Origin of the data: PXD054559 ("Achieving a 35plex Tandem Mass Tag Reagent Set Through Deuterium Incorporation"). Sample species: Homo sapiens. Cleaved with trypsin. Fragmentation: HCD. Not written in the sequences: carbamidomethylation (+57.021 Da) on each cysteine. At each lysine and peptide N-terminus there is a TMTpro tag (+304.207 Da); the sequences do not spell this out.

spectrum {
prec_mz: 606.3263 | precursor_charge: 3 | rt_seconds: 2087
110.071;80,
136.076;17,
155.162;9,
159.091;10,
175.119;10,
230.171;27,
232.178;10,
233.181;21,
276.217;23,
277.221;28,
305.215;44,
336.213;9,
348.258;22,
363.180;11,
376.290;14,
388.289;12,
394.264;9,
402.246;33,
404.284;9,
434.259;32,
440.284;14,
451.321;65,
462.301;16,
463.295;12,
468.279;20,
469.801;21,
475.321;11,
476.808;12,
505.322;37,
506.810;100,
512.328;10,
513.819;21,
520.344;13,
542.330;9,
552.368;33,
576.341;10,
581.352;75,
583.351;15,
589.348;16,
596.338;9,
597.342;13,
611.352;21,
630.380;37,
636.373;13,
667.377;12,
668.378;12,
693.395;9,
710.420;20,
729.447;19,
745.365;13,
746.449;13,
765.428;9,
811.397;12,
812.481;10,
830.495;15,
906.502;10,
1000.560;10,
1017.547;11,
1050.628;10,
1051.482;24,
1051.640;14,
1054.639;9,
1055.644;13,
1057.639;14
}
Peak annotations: 451.321 y(1); 611.352 y(2); 404.284 b(1); 906.502 b(6); 376.290 a(1); 110.071 imm H; 136.076 imm Y; 305.215 whole tag
Peptide call: VMGLSNYHCK
Estimated confidence: 90%
Share of listed intensity explained: 20%; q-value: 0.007; Source protein: Deubiquitinating protein VCPIP1 (VCPIP1, Q96JH7); Residues: 119-128